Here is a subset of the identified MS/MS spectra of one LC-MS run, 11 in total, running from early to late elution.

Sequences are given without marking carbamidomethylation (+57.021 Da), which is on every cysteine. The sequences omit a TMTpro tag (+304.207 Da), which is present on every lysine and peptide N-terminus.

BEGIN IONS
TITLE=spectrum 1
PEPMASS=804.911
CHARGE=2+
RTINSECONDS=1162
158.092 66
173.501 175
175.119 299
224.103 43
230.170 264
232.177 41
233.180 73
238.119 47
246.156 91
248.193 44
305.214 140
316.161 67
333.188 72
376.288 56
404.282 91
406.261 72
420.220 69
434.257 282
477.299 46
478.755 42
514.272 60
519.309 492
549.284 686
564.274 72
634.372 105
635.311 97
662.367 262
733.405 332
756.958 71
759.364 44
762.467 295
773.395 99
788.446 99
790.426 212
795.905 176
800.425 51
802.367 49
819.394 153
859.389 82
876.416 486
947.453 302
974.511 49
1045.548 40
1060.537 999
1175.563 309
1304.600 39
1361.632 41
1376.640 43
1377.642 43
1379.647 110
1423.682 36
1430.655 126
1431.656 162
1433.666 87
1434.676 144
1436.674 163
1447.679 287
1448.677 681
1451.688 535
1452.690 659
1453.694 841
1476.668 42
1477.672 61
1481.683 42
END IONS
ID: EDLAGPSAGSSSAR
Est. probability: 99%
PTMs: only the fixed ones | Explained intensity: 47% | Backbone bonds with an ion: 11 of 13
Annotation:
158.092 → y1-NH3
175.119 → y1
246.156 → y2
305.214 → intact tag
316.161 → y3-NH3
333.188 → y3
406.261 → a1
420.220 → y4
434.257 → b1
549.284 → b2
564.274 → y6
634.372 → a3
635.311 → y7
662.367 → b3
733.405 → b4
790.426 → b5
795.905 → precursor-H2O++
802.367 → y9-NH3
819.394 → y9
859.389 → y10-NH3
876.416 → y10
947.453 → y11
974.511 → b7
1045.548 → b8
1060.537 → y12
1175.563 → y13

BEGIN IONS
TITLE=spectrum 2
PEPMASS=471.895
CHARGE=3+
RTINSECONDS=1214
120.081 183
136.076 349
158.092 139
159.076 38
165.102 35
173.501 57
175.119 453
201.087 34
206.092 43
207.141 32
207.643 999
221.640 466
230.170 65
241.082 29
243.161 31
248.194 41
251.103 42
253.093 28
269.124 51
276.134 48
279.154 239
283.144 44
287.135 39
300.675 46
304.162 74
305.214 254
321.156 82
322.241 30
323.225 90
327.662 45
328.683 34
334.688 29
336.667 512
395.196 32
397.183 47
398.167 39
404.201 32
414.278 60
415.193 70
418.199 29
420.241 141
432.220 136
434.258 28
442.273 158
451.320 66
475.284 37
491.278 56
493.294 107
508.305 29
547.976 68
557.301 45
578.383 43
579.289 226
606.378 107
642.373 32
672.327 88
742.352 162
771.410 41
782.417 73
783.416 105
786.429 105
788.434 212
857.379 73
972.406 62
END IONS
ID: HDDYFQER
Est. probability: 99%
PTMs: only the fixed ones | Explained intensity: 54% | Backbone bonds with an ion: 7 of 7
Annotation:
120.081 → F immonium
136.076 → Y immonium
158.092 → y1-NH3
175.119 → y1
221.640 → b1++
276.134 → internal FQ
279.154 → b2++
287.135 → y2-NH3
304.162 → y2
305.214 → intact tag
327.662 → b3-H2O++
336.667 → b3++
414.278 → a1
415.193 → y3-NH3
418.199 → b4++
432.220 → y3
442.273 → b1
557.301 → b2
579.289 → y4
672.327 → b3
742.352 → y5
857.379 → y6
972.406 → y7

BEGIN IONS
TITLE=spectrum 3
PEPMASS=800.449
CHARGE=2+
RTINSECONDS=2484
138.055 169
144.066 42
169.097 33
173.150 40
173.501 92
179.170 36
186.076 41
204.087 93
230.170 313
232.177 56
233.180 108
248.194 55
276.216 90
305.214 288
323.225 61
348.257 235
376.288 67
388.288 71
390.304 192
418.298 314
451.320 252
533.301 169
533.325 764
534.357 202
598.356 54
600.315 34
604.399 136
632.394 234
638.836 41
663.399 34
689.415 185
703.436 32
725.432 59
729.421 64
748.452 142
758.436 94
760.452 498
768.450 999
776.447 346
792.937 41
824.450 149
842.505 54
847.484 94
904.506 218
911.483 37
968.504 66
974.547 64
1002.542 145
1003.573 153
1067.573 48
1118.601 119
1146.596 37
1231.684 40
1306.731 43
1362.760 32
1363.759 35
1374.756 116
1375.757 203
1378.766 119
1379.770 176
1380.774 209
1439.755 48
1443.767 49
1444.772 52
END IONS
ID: LDVGSPEM(ox)K
Est. probability: 99%
PTMs: oxidation on M8 | Explained intensity: 64% | Backbone bonds with an ion: 7 of 8
Annotation:
305.214 → intact tag
390.304 → a1
418.298 → b1
451.320 → y1
533.325 → b2
534.357 → y2-CH4SO
598.356 → y2
604.399 → a3
632.394 → b3
663.399 → y3-CH4SO
689.415 → b4
748.452 → a5
758.436 → b5-H2O
760.452 → y4-CH4SO
768.450 → precursor-CH4SO++
776.447 → b5
824.450 → y4
847.484 → y5-CH4SO
904.506 → y6-CH4SO
911.483 → y5
968.504 → y6
974.547 → a7
1002.542 → b7
1003.573 → y7-CH4SO
1067.573 → y7
1118.601 → y8-CH4SO

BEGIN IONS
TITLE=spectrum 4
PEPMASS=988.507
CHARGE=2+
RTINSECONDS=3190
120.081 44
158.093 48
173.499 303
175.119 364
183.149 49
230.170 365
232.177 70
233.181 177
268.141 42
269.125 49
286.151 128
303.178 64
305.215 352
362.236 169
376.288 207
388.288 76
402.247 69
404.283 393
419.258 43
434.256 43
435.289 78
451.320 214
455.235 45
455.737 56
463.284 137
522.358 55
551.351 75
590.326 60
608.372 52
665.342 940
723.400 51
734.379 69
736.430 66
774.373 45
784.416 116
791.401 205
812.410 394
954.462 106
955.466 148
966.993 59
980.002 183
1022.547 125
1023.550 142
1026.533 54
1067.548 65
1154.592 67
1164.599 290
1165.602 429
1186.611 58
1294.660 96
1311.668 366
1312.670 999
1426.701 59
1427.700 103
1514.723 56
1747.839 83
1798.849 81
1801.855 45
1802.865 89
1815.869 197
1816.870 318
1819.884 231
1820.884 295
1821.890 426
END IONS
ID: GTSDFPLYGGSSTVQR
Est. probability: 99%
PTMs: only the fixed ones | Explained intensity: 41% | Backbone bonds with an ion: 13 of 15
Annotation:
120.081 → F immonium
158.093 → y1-NH3
175.119 → y1
286.151 → y2-NH3
303.178 → y2
305.215 → intact tag
362.236 → b1
402.247 → y3
435.289 → a2
463.284 → b2
590.326 → y5
665.342 → b4
734.379 → y7
774.373 → y8-NH3
784.416 → a5
791.401 → y8
812.410 → b5
954.462 → y9
1022.547 → b7
1023.550 → b7 M+1
1067.548 → y10
1164.599 → y11
1311.668 → y12
1426.701 → y13

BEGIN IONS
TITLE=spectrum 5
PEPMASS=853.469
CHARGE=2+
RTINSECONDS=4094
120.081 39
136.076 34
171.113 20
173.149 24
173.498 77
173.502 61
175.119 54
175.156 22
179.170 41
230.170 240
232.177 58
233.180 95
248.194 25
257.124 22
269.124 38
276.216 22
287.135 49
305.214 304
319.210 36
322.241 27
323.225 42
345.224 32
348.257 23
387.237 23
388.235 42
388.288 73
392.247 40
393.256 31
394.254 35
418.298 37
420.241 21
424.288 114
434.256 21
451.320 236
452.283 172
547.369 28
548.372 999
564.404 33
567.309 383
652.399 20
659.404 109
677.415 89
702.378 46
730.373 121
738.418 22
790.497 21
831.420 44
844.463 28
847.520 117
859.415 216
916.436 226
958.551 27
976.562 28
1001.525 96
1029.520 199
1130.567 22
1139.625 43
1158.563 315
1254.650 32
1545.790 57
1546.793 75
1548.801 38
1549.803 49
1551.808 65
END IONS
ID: FDYEGLEPK
Est. probability: 99%
PTMs: only the fixed ones | Explained intensity: 71% | Backbone bonds with an ion: 8 of 8
Annotation:
120.081 → F immonium
136.076 → Y immonium
171.113 → internal GL
305.214 → intact tag
387.237 → y4-NH3++
424.288 → a1
451.320 → y1
452.283 → b1
548.372 → y2
567.309 → b2
659.404 → y3-H2O
677.415 → y3
702.378 → a3
730.373 → b3
790.497 → y4
831.420 → a4
844.463 → precursor-H2O++
847.520 → y5
859.415 → b4
916.436 → b5
958.551 → y6-H2O
976.562 → y6
1001.525 → a6
1029.520 → b6
1130.567 → a7
1139.625 → y7
1158.563 → b7
1254.650 → y8

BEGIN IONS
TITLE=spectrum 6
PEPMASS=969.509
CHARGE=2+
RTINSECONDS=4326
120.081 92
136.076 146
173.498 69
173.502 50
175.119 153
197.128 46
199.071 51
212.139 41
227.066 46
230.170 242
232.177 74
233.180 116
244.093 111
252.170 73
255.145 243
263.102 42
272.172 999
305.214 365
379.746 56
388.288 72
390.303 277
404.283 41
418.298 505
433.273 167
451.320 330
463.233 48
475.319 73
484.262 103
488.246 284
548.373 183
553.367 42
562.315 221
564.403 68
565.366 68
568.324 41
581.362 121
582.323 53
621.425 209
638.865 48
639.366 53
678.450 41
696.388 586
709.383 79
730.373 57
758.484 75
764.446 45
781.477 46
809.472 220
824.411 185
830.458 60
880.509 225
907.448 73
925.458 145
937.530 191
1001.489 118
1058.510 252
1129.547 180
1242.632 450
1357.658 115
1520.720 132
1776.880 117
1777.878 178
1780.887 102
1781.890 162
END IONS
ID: LYDLAGPSSLESEPR
Est. probability: 99%
PTMs: only the fixed ones | Explained intensity: 58% | Backbone bonds with an ion: 10 of 14
Annotation:
136.076 → Y immonium
175.119 → y1
255.145 → y2-NH3
272.172 → y2
305.214 → intact tag
390.303 → a1
418.298 → b1
488.246 → y4
553.367 → a2
581.362 → b2
696.388 → b3
730.373 → y6
781.477 → a4
809.472 → b4
880.509 → b5
937.530 → b6
1001.489 → y9
1058.510 → y10
1129.547 → y11
1242.632 → y12
1357.658 → y13
1520.720 → y14

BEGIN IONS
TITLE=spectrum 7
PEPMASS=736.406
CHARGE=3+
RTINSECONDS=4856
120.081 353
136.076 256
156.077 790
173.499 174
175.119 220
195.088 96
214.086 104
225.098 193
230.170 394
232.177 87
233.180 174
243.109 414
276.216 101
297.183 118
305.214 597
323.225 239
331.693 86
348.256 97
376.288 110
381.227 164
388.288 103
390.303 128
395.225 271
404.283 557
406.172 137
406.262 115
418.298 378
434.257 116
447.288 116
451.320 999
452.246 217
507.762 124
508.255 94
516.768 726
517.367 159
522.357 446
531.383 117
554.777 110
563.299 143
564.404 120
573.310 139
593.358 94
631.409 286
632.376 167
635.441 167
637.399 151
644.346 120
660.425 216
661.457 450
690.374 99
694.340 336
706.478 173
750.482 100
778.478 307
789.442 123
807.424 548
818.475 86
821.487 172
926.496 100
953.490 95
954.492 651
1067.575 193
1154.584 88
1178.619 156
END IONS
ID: LVNFPMDGHACPLK
Est. probability: 99%
PTMs: only the fixed ones | Explained intensity: 28% | Backbone bonds with an ion: 9 of 13
Annotation:
120.081 → F immonium
305.214 → intact tag
390.303 → a1
418.298 → b1
451.320 → y1
517.367 → b2
564.404 → y2
631.409 → b3
661.457 → y3
750.482 → a4
778.478 → b4
821.487 → y4
1178.619 → b8

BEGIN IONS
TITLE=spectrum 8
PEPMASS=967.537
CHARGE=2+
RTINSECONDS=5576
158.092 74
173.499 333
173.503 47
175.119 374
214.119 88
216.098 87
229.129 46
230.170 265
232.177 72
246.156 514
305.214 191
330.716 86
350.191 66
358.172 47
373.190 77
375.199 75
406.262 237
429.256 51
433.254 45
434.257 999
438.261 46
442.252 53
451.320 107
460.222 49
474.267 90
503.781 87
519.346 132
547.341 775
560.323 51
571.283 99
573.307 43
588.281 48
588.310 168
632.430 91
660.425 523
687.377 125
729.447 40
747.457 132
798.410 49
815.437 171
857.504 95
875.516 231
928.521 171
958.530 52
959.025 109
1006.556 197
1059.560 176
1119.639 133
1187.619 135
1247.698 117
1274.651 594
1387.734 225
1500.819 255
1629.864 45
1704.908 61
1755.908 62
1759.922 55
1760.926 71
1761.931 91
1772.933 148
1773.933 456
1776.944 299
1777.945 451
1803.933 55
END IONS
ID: ELISQMLQVNVEAR
Est. probability: 99%
PTMs: only the fixed ones | Explained intensity: 71% | Backbone bonds with an ion: 13 of 13
Annotation:
158.092 → y1-NH3
175.119 → y1
214.119 → internal VN
216.098 → internal SQ
229.129 → y2-NH3
246.156 → y2
305.214 → intact tag
358.172 → y3-NH3
373.190 → internal QML
375.199 → y3
406.262 → a1
434.257 → b1
460.222 → internal ISQM
474.267 → y4
519.346 → a2
547.341 → b2
571.283 → y5-NH3
588.310 → y5
632.430 → a3
660.425 → b3
687.377 → y6
729.447 → b4-H2O
747.457 → b4
798.410 → y7-NH3
815.437 → y7
857.504 → b5-H2O
875.516 → b5
928.521 → y8
958.530 → precursor-H2O++
959.025 → precursor-NH3++
1006.556 → b6
1059.560 → y9
1119.639 → b7
1187.619 → y10
1247.698 → b8
1274.651 → y11
1387.734 → y12
1500.819 → y13

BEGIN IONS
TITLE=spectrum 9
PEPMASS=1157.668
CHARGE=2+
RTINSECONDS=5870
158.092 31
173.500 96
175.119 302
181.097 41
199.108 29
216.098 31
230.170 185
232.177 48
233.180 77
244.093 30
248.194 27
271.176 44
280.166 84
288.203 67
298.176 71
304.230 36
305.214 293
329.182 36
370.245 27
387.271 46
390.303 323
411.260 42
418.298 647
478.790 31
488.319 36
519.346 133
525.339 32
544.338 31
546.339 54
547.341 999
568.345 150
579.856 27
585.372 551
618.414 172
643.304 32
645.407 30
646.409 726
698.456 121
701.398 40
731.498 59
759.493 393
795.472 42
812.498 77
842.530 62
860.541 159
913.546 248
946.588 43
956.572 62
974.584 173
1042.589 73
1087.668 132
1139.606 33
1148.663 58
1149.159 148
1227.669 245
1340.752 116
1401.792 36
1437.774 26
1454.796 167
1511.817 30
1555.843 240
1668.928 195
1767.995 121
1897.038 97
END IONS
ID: LEVLTNLANETNIPTVLR
Est. probability: 99%
PTMs: only the fixed ones | Explained intensity: 91% | Backbone bonds with an ion: 16 of 17
Annotation:
158.092 → y1-NH3
175.119 → y1
181.097 → internal PT-H2O
199.108 → internal PT
216.098 → internal TN
244.093 → internal NE
271.176 → y2-NH3
280.166 → internal PTV-H2O
288.203 → y2
298.176 → internal PTV
305.214 → intact tag
329.182 → internal LTN
370.245 → y3-NH3
387.271 → y3
390.303 → a1
411.260 → internal IPTV
418.298 → b1
488.319 → y4
519.346 → a2
547.341 → b2
568.345 → y5-NH3
585.372 → y5
618.414 → a3
646.409 → b3
698.456 → y6
731.498 → a4
759.493 → b4
795.472 → y7-NH3
812.498 → y7
842.530 → b5-H2O
860.541 → b5
913.546 → y8
946.588 → a6
956.572 → b6-H2O
974.584 → b6
1042.589 → y9
1087.668 → b7
1139.606 → y10-NH3
1148.663 → precursor-H2O++
1149.159 → precursor-NH3++
1227.669 → y11
1340.752 → y12
1401.792 → b10
1437.774 → y13-NH3
1454.796 → y13
1555.843 → y14
1668.928 → y15
1767.995 → y16
1897.038 → y17

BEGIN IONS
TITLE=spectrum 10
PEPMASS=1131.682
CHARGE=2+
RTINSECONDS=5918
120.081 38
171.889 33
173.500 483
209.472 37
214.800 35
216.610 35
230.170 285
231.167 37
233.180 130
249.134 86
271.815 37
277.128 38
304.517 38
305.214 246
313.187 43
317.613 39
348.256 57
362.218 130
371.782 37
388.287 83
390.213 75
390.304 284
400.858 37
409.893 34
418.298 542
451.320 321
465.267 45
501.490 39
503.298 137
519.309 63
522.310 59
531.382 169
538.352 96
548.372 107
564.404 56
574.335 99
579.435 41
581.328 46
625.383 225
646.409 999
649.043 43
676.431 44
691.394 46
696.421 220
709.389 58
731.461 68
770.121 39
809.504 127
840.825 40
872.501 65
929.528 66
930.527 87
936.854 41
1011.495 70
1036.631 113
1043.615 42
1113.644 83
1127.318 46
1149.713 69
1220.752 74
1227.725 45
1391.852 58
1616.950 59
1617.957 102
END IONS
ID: ILDPEGLALGAVIASSK
Est. probability: 99%
PTMs: only the fixed ones | Explained intensity: 55% | Backbone bonds with an ion: 13 of 16
Annotation:
305.214 → intact tag
313.187 → internal ALGA
390.304 → a1
418.298 → b1
451.320 → y1
531.382 → b2
538.352 → y2
581.328 → internal PEGLAL
625.383 → y3
646.409 → b3
696.421 → y4
809.504 → y5
872.501 → b5
929.528 → b6
1036.631 → y8
1113.644 → b8
1149.713 → y9
1220.752 → y10
1616.950 → y14
1617.957 → y14 M+1

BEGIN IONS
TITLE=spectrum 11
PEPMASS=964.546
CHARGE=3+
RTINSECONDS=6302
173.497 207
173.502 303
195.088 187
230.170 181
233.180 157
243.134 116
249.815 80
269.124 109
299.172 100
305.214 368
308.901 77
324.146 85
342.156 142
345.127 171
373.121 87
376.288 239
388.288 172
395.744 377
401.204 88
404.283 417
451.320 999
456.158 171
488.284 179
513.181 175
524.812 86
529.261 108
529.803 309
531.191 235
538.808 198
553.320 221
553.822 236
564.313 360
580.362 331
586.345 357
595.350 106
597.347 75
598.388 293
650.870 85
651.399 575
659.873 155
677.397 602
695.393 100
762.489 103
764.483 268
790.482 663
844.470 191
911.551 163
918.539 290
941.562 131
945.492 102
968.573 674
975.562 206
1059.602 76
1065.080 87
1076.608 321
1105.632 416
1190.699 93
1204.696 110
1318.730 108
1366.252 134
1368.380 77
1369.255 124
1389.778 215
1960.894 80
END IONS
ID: VCLIQGTIEALNAVHGFIAEK
Est. probability: 99%
PTMs: only the fixed ones | Explained intensity: 60% | Backbone bonds with an ion: 18 of 20
Annotation:
195.088 → internal HG
243.134 → internal IE
299.172 → internal IQG
305.214 → intact tag
342.156 → internal HGF
376.288 → a1
401.204 → internal GTIE
404.283 → b1
451.320 → y1
553.320 → y7++
553.822 → y7++ M+1
564.313 → b2
580.362 → y2
651.399 → y3
677.397 → b3
695.393 → y10++
762.489 → a4
764.483 → y4
790.482 → b4
911.551 → y5
918.539 → b5
968.573 → y6
975.562 → b6
1076.608 → b7
1105.632 → y7
1204.696 → y8
1318.730 → b9
1389.778 → b10

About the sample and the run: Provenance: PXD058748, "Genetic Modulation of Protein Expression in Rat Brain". The sample under study is from Rattus norvegicus. Conditions of this sample: material: whole brain. The digesting enzyme was trypsin. Fragmentation by HCD; spectra measured on Orbitrap Fusion.